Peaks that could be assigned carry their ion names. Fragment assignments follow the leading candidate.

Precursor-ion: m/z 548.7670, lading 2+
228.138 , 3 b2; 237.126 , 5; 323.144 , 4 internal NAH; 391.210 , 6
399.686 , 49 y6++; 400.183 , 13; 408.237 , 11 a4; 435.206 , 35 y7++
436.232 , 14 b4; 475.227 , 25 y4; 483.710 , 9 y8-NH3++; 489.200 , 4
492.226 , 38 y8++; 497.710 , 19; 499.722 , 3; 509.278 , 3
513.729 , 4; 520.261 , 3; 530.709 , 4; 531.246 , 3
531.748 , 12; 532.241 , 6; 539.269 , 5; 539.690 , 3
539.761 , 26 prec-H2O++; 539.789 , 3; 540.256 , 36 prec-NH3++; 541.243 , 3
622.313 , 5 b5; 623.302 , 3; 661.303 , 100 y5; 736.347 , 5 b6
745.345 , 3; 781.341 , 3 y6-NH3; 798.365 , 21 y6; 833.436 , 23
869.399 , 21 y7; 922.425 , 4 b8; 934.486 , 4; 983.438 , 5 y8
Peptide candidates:
  LNAHWNGER, firm
PTMs: none
Calculated monoisotopic mass: 1095.5210 Da
Mass error: -1.4 ppm
Intensity explained: 76%
Cleavages seen: 7 of 8
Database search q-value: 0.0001
From protein: Myeloperoxidase (MPO, A6QPT4)
Species: Bos taurus
Neutral mass: 1095.519 Da

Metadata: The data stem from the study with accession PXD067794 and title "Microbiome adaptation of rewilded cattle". Sample: Bos taurus. Sample conditions: material: feces; setting: rewilded free-ranging herd, forest and coastal foraging; extract: microbial cell protein, in-gel tryptic digest. Proteolysis: trypsin. For these measurements the instrument was timsTOF Pro.